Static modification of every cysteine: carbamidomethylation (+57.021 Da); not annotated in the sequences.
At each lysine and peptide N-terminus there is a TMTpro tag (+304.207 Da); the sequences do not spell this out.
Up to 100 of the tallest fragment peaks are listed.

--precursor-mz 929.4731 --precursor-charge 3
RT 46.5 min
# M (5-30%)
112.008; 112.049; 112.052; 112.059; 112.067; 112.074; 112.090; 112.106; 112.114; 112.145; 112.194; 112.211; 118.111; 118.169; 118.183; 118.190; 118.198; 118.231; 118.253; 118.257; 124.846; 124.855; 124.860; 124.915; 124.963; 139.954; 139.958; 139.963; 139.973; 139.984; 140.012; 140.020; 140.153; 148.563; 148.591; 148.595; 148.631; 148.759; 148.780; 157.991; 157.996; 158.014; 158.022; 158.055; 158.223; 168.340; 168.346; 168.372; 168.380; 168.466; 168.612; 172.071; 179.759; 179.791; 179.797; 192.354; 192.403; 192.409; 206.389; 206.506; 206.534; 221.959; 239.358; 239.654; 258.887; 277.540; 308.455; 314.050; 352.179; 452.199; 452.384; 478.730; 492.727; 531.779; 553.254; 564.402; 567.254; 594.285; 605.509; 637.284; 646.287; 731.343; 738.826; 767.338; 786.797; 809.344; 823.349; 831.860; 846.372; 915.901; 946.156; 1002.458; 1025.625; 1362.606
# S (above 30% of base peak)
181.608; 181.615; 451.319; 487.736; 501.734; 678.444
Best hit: CEHDGVMTGANGEVSFINIK
Confidence: almost certain, 99%
Elemental formula: C107[13C]14H194N28[15N]4O38S2
Intensity explained: 30%
From protein: Eukaryotic translation initiation factor 3 subunit D (EIF3D, O15371)
Position in protein: 375-394
Interpreted peaks: y(1) (451.319); b(5) 2+ (452.199); b(6)-H2O 2+ (492.727); b(6) 2+ (501.734); y(2) (564.402); b(7) 2+ (567.254); b(2) (594.285); b(9)-H2O 2+ (637.284); b(9) 2+ (646.287); y(3) (678.444); b(3) (731.343); b(11) 2+ (738.826); b(12) 2+ (767.338); b(13)-NH3 2+ (823.349); b(13) 2+ (831.860); b(4) (846.372); b(15)-H2O 2+ (915.901); b(6) (1002.458); y(6) (1025.625); b(10) (1362.606)

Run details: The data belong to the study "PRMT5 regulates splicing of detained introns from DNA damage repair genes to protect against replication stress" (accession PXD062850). Taxonomy: Homo sapiens. The study asks why Merkel cell carcinoma cells are sensitive to PRMT5 inhibition. Cells were treated with a PRMT5 inhibitor for 4, 8 or 12 days and profiled by multiplexed TMT proteomics, alongside CRISPR screening and transcriptome analysis of detained intron splicing. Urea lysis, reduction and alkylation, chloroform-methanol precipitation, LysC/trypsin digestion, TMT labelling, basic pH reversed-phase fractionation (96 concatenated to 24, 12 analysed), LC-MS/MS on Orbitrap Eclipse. Experimental condition: material: Merkel cell carcinoma cells. The protease here was trypsin. For these measurements the instrument was Orbitrap Eclipse and fragmentation was done by HCD.